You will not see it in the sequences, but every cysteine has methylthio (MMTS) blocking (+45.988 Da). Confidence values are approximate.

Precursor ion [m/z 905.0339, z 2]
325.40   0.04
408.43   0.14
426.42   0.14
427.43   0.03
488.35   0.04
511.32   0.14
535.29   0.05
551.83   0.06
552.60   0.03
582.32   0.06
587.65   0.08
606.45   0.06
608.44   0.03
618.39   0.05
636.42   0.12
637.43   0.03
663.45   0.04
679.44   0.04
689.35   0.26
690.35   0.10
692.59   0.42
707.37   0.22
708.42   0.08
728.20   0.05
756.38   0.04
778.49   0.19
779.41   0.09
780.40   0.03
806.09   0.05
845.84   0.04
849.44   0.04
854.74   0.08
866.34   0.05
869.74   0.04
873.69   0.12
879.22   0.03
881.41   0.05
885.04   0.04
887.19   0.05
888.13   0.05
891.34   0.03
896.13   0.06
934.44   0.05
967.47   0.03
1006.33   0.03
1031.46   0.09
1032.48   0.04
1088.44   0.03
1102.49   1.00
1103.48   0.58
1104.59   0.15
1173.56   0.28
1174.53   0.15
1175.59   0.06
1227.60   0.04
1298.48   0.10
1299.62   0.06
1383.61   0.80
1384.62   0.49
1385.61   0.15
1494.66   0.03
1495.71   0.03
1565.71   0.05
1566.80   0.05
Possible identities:
1. TPVGAPIAPVGAPVAPVAPK | near certain, 99%
Chemical formula: C85H141N21O22
Bond coverage: 11 of 19
Protein: Cuticle protein (BEMITA_LOCUS4224, A0A9P0CC31)
Organism: Bemisia tabaci
Peaks accounted for: y12 at 1102.49, y15 at 1383.61, y12 M+1 at 1103.48, y15 M+1 at 1384.62, y15 2+ at 692.59, y13 at 1173.56, b8-H2O at 689.35, b8 at 707.37, y8 at 778.49, y13 M+1 at 1174.53, y5 at 511.32, b5 at 426.42, b7 at 636.42, b15 at 1298.48, b8-H2O M+1 at 690.35, b12 at 1031.46, y8 M+1 at 779.41, y19 2+ at 854.74, y13 2+ at 587.65, b8 M+1 at 708.42, parent-H2O 2+ at 896.13, b15 M+1 at 1299.62, y12 2+ at 551.83, y6 at 582.32, b18 at 1565.71, y18 2+ at 806.09, b18 M+1 at 1566.80, b7-H2O at 618.39, y7-H2O at 663.45, b14 at 1227.60, y9 at 849.44, y17 2+ at 756.38, b12 M+1 at 1032.48, a8 at 679.44, b7 M+1 at 637.43, a7 at 608.44, b5 M+1 at 427.43

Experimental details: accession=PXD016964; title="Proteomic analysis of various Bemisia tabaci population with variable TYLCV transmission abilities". The sample originates from Bemisia tabaci. The sample: material: whole adult insects; medium: cotton seedlings. Proteolysis: trypsin. MS instrument: LTQ Orbitrap Velos. Fragment tolerance: 0.5 m/z.